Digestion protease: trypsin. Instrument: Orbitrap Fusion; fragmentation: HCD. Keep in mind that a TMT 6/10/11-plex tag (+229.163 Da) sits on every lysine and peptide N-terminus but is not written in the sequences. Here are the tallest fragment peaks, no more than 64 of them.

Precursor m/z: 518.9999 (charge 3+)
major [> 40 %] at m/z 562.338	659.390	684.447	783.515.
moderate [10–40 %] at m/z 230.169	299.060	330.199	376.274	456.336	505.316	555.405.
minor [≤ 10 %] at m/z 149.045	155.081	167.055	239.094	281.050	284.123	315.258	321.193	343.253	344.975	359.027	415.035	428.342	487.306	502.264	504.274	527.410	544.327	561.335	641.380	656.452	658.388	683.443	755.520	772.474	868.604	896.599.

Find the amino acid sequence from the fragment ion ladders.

Precursor at m/z 518.9999 and 3+, hence neutral mass 1553.978 Da.

Reading from the C-terminal end, the y series starts at water plus a proton (19.018):
y1 376.274: +357.256 = K(+229.16)
y2 505.316: +129.042 = E
y3 562.338: +57.022 = G
y4 659.390: +97.052 = P
y5 772.474: +113.084 = L/I
MH+ - last y ion: 782.51 = a stretch of undetermined residues

The b series goes from the N-terminus, and its starting value is a proton (1.007):
b1 343.253: +342.246 = L/I with the terminal +229.16
b2 456.336: +113.083 = L/I
b3 555.405: +99.069 = V
b4 684.447: +129.042 = E
b5 783.515: +99.068 = V
b6 896.599: +113.084 = L/I

The peptide matched here is LLVEVLPGEK; its mass is calculated as 1553.980 Da. The masses do not tell L from I, so that choice is not read from the ladders.

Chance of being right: 0.99
Assigned peaks: [(155.081, "internal PG"), (230.169, "tag ion"), (284.123, "internal PGE"), (315.258, "a1"), (321.193, "y4-H2O++"), (330.199, "y4++"), (343.253, "b1"), (376.274, "y1"), (428.342, "a2"), (456.336, "b2"), (487.306, "y2-H2O"), (505.316, "y2"), (527.410, "a3"), (544.327, "y3-H2O"), (555.405, "b3"), (562.338, "y3"), (641.380, "y4-H2O"), (656.452, "a4"), (659.390, "y4"), (684.447, "b4"), (755.520, "a5"), (772.474, "y5"), (783.515, "b5"), (868.604, "a6"), (896.599, "b6")]